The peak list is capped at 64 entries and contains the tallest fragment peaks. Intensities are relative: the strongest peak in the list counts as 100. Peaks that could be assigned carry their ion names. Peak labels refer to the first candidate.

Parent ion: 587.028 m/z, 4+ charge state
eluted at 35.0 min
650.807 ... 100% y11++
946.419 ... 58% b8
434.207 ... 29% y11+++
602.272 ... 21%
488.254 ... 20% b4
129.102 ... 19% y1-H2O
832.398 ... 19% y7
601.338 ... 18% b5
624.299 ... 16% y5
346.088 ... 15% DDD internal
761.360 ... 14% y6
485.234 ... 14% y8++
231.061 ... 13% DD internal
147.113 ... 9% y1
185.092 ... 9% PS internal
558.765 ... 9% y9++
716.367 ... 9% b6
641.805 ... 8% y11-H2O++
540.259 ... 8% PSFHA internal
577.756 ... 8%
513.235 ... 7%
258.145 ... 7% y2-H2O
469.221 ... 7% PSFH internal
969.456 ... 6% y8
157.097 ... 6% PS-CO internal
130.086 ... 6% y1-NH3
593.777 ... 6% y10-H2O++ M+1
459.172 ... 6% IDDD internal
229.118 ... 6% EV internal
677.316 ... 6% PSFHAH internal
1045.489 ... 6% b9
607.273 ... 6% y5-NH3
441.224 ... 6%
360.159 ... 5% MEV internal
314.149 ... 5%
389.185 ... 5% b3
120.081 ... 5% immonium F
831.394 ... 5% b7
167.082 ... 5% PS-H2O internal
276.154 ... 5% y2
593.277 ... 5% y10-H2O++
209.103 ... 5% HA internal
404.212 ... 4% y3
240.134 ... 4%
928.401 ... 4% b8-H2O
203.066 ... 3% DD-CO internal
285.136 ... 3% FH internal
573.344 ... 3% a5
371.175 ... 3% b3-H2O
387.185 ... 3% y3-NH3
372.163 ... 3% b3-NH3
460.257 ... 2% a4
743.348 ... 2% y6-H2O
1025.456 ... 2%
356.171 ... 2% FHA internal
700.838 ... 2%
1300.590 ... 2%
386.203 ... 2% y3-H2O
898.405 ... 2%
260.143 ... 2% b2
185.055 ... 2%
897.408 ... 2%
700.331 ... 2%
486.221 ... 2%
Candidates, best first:
#1 KMEVIDDDVPSFHAHGYQEK | almost certain
Modified residues: none | Formula: C103H153N27O34S | Monoisotopic mass: 2344.0794 Da | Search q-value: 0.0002 | Source protein: Beta-crystallin B2 (CRYBB2, P02522) | Protein positions: 121-140 | Organism: Bos taurus | Stretches of unproven order: K1-M2, P10-S11, G16-Y17

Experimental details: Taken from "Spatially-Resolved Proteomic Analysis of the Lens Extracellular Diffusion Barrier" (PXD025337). Biological source: Bos taurus. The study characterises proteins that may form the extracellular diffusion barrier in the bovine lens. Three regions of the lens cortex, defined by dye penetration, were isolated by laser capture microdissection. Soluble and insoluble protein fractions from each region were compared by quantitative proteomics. Recorded for this sample: material: lens cortex (laser capture microdissected). The protease used was trypsin. Spectra were recorded on Q Exactive Plus using HCD fragmentation.